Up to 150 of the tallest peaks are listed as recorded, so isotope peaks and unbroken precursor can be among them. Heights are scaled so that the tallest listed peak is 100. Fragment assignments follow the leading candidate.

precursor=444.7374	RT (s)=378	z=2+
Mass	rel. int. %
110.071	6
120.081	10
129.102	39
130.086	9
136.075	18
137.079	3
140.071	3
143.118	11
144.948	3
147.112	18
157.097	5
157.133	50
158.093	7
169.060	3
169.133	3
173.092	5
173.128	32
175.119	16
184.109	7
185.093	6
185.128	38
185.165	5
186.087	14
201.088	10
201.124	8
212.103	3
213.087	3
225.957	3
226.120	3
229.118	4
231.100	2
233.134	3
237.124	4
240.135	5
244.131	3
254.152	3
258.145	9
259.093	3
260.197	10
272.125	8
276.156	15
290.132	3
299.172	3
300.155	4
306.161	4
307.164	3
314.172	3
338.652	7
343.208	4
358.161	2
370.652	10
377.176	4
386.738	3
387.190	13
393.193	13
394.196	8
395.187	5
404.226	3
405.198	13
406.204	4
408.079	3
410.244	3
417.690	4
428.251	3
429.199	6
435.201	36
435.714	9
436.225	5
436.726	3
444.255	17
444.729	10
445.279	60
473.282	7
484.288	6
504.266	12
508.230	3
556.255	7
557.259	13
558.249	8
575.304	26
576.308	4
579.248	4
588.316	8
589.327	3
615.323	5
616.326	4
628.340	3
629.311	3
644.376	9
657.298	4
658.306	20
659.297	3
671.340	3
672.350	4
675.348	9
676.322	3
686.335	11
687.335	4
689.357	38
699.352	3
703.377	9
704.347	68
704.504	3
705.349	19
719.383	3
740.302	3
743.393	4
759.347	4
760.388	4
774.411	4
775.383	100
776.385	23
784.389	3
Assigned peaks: 147.112 (y1) | 276.156 (y2) | 405.198 (y3) | 504.266 (y4) | 575.304 (y5) | 704.347 (y6) | 775.383 (y7) | 185.128 (b2) | 314.172 (b3) | 129.102 (y1-H2O) | 130.086 (y1-NH3) | 258.145 (y2-H2O) | 387.190 (y3-H2O) | 686.335 (y6-H2O) | 157.133 (a2) | 436.225 (precursor-NH3++) | 272.125 (internal AEA) | 300.155 (internal EAV) | 358.161 (internal VEE) | 429.199 (internal EAVE) | 406.204 (y3 isotope) | 436.726 (precursor-NH3++ isotope) | 576.308 (y5 isotope) | 687.335 (y6-H2O isotope) | 705.349 (y6 isotope) | 776.385 (y7 isotope)
Call: IAEAVEEK - almost certain, 99%
PTMs: none; Formula: C38H65N9O15; Precursor error: +0.3 ppm; Share of listed intensity explained: 44%; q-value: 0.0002; Order taken from the database: none

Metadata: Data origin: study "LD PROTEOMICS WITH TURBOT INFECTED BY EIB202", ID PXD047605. The sample comes from Scophthalmus maximus. Conditions of this sample: material: liver lipid droplets; time: 48 hours post-injection; treatment: PBS injection (control). The proteins were cleaved with trypsin. Setup: Q Exactive HF, HCD.